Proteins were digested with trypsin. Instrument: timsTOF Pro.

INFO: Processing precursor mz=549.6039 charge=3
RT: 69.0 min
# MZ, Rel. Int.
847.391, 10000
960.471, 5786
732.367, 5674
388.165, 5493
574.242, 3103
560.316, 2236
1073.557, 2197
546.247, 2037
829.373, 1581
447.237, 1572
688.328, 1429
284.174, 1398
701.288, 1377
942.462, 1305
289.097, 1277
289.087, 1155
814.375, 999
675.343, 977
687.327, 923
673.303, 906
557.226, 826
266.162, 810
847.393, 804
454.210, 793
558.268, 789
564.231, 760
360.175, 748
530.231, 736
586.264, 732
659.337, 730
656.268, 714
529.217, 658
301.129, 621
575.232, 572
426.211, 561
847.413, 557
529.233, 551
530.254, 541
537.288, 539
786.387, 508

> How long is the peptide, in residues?
Residues: 13.

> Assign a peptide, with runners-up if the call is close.
1) C(+71.04)NVWILDGDLYHK (confidence 0.99)

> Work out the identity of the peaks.
960.471 (y8), 732.367 (y6), 388.165 (b3), 574.242 (b4), 560.316 (y4), 1073.557 (y9), 546.247 (a4), 829.373 (y7-H2O), 447.237 (y3), 284.174 (y2), 942.462 (y8-H2O), 289.097 (b2), 675.343 (y5), 687.327 (b5), 557.226 (b4-NH3), 266.162 (y2-H2O), 847.393 (y7), 360.175 (a3), 659.337 (a5), 301.129 (YH internal), 537.288 (y9²⁺)

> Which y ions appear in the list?
y2, y3, y4, y5, y6, y7, y8 and y9.